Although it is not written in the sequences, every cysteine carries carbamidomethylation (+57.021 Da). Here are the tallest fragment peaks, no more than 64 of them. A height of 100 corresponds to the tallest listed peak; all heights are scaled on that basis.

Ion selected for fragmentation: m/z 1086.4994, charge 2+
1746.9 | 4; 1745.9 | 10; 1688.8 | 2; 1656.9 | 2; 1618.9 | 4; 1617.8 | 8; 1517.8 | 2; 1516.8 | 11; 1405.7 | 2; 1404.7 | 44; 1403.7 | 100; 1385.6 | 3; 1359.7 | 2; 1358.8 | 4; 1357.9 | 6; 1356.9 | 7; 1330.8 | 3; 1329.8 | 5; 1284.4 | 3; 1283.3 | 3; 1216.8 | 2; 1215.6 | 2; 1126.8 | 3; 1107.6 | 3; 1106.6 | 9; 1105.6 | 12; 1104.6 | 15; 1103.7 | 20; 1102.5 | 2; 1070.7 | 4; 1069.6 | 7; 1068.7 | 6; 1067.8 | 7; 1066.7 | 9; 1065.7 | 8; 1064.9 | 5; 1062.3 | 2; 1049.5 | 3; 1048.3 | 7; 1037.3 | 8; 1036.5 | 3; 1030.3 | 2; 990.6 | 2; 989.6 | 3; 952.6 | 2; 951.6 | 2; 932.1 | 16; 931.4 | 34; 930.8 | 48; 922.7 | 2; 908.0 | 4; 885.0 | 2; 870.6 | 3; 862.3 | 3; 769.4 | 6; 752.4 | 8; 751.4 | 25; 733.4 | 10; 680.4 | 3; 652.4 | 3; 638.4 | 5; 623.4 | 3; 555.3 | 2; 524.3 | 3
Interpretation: GGGGVVGATIPEEGEEGEEATAR
Chance of being right: 0.90
Close rivals: none close
Modifications: none; Molecular formula: C88H142N26O38; Precursor error: -6.3 ppm; Share of listed intensity explained: 44%; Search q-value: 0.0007; Source protein: Uncharacterized protein (CHLRE_02g146000v5, A0A2K3E3S7)
Annotated peaks: 1403.7 = y13; 1404.7 = y13 iso1; 751.4 = b10-H2O; 1516.8 = y14; 733.4 = y7; 1745.9 = y17; 752.4 = b10-H2O iso1; 1617.8 = y15; 769.4 = b10; 638.4 = b9-H2O; 1618.9 = y15 iso1; 1746.9 = y17 iso1; 1385.6 = y13-H2O; 1517.8 = y14 iso1; 1688.8 = y16; 555.3 = b8

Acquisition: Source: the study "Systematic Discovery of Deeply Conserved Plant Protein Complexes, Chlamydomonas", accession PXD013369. Organism of origin: Chlamydomonas reinhardtii. Native lysis (liquid N2 grinding, freeze-thaw, NP40 buffer, sonication) or CelLytic PN nuclear extraction; SEC (BioSep-SEC-s4000) or mixed-bed ion exchange (PolyWAX-PolyWAX-PolyCAT); trypsin digestion (SP3 or in solution); C18 desalting; 75 min topspeed CID LC-MS/MS on Orbitrap Fusion or Fusion Lumos. The sample: run type: fraction series; strain: UTEX 2337 (cell wall-less); material: whole cells; extract: nuclear extract (CelLytic PN kit); method: size exclusion fractionation (BioSep-SEC-s4000), Orbitrap Fusion; fraction: 34. Proteolytic enzyme: trypsin. Fragment m/z values are accurate only to about 0.5.